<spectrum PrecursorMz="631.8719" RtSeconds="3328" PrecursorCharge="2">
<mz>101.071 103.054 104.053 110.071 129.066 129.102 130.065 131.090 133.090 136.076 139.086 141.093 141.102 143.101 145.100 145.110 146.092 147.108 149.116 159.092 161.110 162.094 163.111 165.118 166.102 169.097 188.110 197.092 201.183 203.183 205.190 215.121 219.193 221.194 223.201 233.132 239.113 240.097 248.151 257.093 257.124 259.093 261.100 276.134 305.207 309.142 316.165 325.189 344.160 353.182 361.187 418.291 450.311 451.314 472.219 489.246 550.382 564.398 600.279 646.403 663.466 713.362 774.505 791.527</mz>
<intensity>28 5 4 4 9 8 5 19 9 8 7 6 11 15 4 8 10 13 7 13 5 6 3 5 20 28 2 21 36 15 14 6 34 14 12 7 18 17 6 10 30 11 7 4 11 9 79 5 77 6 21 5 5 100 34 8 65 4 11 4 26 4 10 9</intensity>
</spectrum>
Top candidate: DREAQLVK[+304.2054]
ID confidence: 95%
Mods: an iTRAQ 8-plex tag on K8; Chemical formula: C47[13C]7H95N16[15N]O17; Error: -0.4 ppm; Explained intensity: 28%; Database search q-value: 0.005; Neutral mass: 1261.729 Da; Order taken from the database: D1-A4
Peaks accounted for: 451.314 y1, 550.382 y2, 472.219 b4, 101.071 imm. Q, 663.466 y3, 600.279 b5, 774.505 y4-NH3, 791.527 y4, 713.362 b6

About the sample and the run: The proteins had been digested by trypsin. The measurements were made on Q Exactive.